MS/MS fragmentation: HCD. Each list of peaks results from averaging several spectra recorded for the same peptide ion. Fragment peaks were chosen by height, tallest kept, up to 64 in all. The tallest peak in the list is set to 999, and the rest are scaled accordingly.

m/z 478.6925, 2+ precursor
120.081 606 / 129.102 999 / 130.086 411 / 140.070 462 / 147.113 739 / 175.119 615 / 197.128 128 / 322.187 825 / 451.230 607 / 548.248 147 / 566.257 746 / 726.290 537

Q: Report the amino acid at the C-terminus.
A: Arginine, i.e. R.

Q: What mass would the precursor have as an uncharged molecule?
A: M = (m/z − 1.00728) × 2 = 955.370 Da.

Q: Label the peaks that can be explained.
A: 175.119 y1; 322.187 y2; 451.230 y3; 566.257 y4; 726.290 y5; 548.248 y4-H2O; 120.081 imm(F)

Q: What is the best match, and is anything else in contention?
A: ETC(cam)DEFR (secure, 99%)